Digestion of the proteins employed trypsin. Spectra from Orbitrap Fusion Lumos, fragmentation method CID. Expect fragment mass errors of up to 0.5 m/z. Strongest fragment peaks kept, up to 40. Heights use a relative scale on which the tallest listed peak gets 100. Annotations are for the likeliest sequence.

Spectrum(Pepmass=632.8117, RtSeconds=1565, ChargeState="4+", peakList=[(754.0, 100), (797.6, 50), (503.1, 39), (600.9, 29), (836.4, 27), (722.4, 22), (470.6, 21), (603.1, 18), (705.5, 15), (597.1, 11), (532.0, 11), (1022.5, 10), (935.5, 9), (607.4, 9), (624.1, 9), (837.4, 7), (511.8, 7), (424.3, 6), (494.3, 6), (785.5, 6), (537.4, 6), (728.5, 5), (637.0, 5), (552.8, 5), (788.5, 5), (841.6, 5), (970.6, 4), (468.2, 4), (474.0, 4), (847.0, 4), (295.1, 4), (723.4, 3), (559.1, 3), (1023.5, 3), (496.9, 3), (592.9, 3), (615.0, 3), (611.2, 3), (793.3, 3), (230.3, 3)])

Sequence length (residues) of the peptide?
A total of 19 residues.

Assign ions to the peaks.
295.1	y4(2+)
424.3	y6(2+) +EE
537.4	y8(2+) +PE
637.0	y10(2+) +AQ
705.5	y11(2+) +H
470.6	y11(3+)
754.0	y12(2+) +P
503.1	y12(3+)
797.6	y13(2+) +S
532.0	y13(3+)
847.0	y14(2+) +V
603.1	y15(3+) +N
494.3	b2 +(tmt)-YT
607.4	b3 +I
722.4	b4 +D
836.4	b5 +N
935.5	b6 +V
1022.5	b7 +S
728.5	b11(2+)
841.6	b13(2+) +PE
970.6	b15(2+) +EE
788.5	y13-18(2+)
597.1	y15-18(3+)
723.4	b4 isotope
837.4	b5 isotope
1023.5	b7 isotope

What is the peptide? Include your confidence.
(tmt)-YTIDNVSPHAQPEEEERER [99%]

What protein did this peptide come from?
Tectonic-like complex member MKS1 (MKS1, Q9NXB0), residues 263 to 281.

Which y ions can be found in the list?
y4, y6, y8, y10, y11, y12, y13, y14 and y15.

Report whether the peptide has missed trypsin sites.
Yes, 1; the enzyme did not cut after R17.

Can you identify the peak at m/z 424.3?
You are looking at y6(2+) at m/z 424.3, which corresponds to the last 6 residues (EEERER), charge 2+.